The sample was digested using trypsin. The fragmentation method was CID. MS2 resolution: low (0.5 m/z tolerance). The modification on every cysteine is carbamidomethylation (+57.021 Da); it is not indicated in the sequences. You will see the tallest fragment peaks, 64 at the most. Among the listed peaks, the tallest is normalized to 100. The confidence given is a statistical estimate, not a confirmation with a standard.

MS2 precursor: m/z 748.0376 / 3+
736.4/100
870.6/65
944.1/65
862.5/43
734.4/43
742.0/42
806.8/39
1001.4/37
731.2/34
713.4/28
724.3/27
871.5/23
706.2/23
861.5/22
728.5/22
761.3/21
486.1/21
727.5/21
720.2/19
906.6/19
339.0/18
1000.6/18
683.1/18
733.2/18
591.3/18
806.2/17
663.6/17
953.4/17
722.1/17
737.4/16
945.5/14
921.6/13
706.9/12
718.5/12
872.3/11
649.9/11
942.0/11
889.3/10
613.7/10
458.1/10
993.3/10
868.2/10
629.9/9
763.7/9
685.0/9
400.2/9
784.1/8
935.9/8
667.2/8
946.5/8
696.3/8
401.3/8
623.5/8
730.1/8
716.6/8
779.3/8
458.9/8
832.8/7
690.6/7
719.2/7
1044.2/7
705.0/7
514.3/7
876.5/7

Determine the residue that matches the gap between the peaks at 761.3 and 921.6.
It works out to 160.3, which fits cysteine (C) with carbamidomethylation (residue mass 160.0).

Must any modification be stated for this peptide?
Nope.

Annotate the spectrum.
mz,ion
400.2,y3 +PRK
761.3,y6 +TFL
921.6,y7 +C
591.3,y9(2+) +FL
806.8,y13(2+)
870.6,y14(2+) +Q
944.1,y15(2+) +F
629.9,y15(3+)
1000.6,y16(2+) +L

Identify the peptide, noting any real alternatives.
QNLFQEADDFLCTFLPRK, probability 0.99